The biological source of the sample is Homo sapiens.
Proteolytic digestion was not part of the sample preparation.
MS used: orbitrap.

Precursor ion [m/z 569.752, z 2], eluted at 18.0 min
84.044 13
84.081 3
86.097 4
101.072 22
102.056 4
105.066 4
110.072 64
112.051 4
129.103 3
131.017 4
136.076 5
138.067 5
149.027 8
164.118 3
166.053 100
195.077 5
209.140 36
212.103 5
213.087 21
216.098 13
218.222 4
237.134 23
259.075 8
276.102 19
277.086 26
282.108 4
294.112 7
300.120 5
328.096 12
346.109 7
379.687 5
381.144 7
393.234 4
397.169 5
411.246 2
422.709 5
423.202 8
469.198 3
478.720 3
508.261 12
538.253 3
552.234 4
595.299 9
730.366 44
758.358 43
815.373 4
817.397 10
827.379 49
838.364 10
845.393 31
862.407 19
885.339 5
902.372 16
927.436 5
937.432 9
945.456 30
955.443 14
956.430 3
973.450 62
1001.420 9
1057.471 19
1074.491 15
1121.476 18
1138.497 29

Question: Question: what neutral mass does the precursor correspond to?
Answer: Result 1137.489 Da; calc: (m/z − 1.00728) × 2.

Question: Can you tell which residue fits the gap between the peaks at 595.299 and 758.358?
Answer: A residue mass of 163.063, that of tyrosine (Y), matches the observed gap of 163.059.

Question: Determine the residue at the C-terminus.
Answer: M, that is, methionine.

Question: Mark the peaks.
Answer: 166.053 y1 +M[+15.9949], 294.112 y2 +Q, 381.144 y3 +S, 902.372 y7, 1001.420 y8 +V, 237.134 b2 +HV, 393.234 b3 +R, 508.261 b4 +D, 595.299 b5 +S, 758.358 b6 +Y, 379.687 b6^2, 845.393 b7 +S, 423.202 b7^2, 973.450 b8 +Q, 102.056 y1-CH4SO, 276.102 y2-H2O, 277.086 y2-NH3, 838.364 y7-CH4SO, 885.339 y7-NH3, 937.432 y8-CH4SO, 827.379 b7-H2O, 955.443 b8-H2O, 956.430 b8-NH3, 478.720 b8-NH3^2, 209.140 a2, 730.366 a6, 817.397 a7, 945.456 a8, 1138.497 parent, 216.098 int(SQ), 84.044 imm(Q-NH3), 101.072 imm(Q), 110.072 imm(H), 136.076 imm(Y)

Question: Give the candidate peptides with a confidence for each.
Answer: HVRDSYSQM[+15.9949]
Match confidence: 99%

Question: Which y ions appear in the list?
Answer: y1, y2, y3, y7 and y8.

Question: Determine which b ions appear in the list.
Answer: b2, b3, b4, b5, b6, b7 and b8.

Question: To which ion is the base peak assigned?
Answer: Ion: y1. m/z: 166.053. Corresponds to the last residue (M), charge 1+.